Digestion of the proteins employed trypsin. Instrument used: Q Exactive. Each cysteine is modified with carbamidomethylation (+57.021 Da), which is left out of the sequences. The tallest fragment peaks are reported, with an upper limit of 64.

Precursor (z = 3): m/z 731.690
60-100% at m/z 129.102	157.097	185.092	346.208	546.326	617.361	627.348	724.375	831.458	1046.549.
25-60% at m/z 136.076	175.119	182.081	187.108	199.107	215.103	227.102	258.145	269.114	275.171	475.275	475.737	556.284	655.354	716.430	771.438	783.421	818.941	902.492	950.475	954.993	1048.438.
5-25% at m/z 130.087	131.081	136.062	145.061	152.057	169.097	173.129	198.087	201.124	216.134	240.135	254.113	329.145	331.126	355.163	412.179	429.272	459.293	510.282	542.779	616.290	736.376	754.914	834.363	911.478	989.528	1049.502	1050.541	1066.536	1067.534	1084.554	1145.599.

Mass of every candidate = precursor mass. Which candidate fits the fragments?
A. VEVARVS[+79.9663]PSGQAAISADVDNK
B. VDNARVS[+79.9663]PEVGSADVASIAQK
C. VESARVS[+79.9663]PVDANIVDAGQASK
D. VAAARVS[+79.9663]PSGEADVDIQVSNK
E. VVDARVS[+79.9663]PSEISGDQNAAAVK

Candidate B: VDNARVS[+79.9663]PEVGSADVASIAQK. Matched b and y ions: 1 for A, 15 for B, 0 for C, 2 for D and 1 for E.

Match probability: 0.99
Explained peaks:
mz,ion
617.361,y6
724.375,b7-H3PO4
157.097,VG internal
1046.549,y11
346.208,y3
129.102,y1-H2O
831.458,y8
546.326,y5
950.475,b9-H3PO4
187.108,a2
1048.438,b9
556.284,b5
215.103,b2
716.430,y7
902.492,y9
227.102,PE internal
475.737,b9-H3PO4^2
655.354,b6
199.107,PE-CO internal
258.145,y2-NH3
275.171,y2
989.528,y10
459.293,y4
201.124,SI internal
329.145,b3
173.129,SI-CO internal
130.087,y1-NH3
331.126,GSAD internal
145.061,GS internal